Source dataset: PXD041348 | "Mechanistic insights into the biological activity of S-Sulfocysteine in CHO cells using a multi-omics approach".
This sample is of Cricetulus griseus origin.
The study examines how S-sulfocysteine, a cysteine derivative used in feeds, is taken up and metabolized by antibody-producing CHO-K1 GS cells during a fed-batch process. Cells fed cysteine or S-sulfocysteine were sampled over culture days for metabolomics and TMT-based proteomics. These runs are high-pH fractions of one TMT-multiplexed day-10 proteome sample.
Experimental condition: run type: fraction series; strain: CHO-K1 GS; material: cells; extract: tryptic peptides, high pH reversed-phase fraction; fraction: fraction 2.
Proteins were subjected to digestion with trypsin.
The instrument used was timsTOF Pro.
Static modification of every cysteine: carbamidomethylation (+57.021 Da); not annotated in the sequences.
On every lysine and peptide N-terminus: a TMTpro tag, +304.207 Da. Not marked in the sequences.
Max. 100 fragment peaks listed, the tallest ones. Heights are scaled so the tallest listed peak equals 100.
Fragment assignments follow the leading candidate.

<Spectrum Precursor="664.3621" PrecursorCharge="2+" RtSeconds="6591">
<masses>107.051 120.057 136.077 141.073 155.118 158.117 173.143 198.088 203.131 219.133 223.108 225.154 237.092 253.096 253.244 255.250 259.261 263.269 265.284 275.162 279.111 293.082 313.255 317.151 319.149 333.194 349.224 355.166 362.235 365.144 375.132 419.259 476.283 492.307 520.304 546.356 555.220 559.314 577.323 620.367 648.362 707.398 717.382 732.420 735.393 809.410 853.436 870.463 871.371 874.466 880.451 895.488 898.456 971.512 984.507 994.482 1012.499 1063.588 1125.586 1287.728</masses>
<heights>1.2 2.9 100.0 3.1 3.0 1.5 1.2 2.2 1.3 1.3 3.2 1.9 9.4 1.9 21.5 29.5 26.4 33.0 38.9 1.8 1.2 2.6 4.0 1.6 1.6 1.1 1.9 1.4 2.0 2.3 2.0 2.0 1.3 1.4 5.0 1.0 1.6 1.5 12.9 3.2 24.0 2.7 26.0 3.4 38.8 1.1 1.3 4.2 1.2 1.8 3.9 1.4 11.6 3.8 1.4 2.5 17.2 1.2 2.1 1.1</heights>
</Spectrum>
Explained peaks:
| m/z | ion |
|---|---|
| 136.077 | Y immonium |
| 362.235 | b1 |
| 365.144 | int SYN |
| 419.259 | b2 |
| 492.307 | a3 |
| 520.304 | b3 |
| 559.314 | b4-H2O |
| 577.323 | b4 |
| 620.367 | a5 |
| 648.362 | b5 |
| 707.398 | a6 |
| 717.382 | b6-H2O |
| 735.393 | b6 |
| 870.463 | a7 |
| 880.451 | b7-H2O |
| 898.456 | b7 |
| 984.507 | a8 |
| 994.482 | b8-H2O |
| 1012.499 | b8 |
| 1125.586 | b9 |
Match: GGTGASYNLAI
Confidence in the match: high, 99%
Other possibilities: none close
Molecular formula: C52[13C]7H95N13[15N]2O19
Theoretical neutral mass: 1326.7104 Da
Matched intensity: 54%
Bonds covered: 9 of 10
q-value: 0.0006
Source protein: Cathepsin Z (ctsz, Q9EPP7)
Neutral mass: 1326.710 Da
Specificity: one end was not made by the enzyme